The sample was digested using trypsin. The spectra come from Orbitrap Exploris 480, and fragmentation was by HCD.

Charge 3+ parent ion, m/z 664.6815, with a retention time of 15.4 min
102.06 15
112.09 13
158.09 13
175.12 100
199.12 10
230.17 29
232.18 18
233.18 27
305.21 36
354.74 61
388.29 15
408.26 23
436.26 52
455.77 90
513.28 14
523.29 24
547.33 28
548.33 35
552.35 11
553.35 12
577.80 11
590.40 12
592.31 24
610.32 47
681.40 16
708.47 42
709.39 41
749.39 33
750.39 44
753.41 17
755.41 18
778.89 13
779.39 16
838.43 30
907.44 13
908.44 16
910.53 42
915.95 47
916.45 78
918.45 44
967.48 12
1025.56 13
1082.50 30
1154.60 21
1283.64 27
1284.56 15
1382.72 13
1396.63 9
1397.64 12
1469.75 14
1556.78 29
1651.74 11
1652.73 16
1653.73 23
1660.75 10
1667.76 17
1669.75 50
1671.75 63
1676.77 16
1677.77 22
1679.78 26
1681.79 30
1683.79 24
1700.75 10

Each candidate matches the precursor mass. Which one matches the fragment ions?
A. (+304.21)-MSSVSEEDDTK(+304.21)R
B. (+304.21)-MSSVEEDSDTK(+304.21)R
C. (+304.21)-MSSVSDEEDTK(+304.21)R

B, (+304.21)-MSSVEEDSDTK(+304.21)R.

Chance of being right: 99%
Peak labels: 102.06 immonium E, 112.09 immonium R-NH3, 158.09 y1-NH3, 175.12 y1, 305.21 intact tag, 354.74 y3(2+), 408.26 a1, 436.26 b1, 455.77 y5(2+), 513.28 y6(2+), 523.29 b2, 577.80 y7(2+), 590.40 y2-NH3, 592.31 b3-H2O, 610.32 b3, 681.40 a4, 708.47 y3, 709.39 b4, 778.89 y11(2+), 779.39 y11(2+) iso1, 838.43 b5, 910.53 y5, 967.48 b6, 1025.56 y6, 1082.50 b7, 1154.60 y7, 1283.64 y8, 1284.56 b9, 1382.72 y9, 1469.75 y10, 1556.78 y11